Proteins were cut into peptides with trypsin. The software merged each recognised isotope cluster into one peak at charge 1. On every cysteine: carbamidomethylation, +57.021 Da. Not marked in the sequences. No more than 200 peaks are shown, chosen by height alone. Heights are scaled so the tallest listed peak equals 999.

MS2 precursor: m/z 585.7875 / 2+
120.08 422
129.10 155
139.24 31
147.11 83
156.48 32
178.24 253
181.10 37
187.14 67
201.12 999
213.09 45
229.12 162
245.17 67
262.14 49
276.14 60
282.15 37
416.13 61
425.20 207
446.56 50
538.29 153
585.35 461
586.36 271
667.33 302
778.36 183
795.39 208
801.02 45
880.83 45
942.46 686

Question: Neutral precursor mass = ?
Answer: The calculation (m/z − 1.00728) × 2 returns 1169.560 Da.

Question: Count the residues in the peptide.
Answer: A total of 9 residues.

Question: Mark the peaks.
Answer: [(147.11, "y1 +K"), (262.14, "y2 +D"), (425.20, "y3 +Y"), (538.29, "y4 +L"), (667.33, "y5 +E"), (795.39, "y6 +Q"), (942.46, "y7 +F"), (229.12, "b2 +DI"), (129.10, "y1-H2O"), (778.36, "y6-NH3"), (201.12, "a2"), (276.14, "int(FQ)"), (120.08, "imm. F")]

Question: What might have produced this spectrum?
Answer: DIFQELYDK
Probability: 99%
Other possibilities: none in contention

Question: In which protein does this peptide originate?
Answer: Isocitrate dehydrogenase [NADP] (LOC113504438, A0A7E5WQ99, Trichoplusia ni), residues 258 to 266 (not unique: other genes encoding it, 1).

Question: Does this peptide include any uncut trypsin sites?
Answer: None.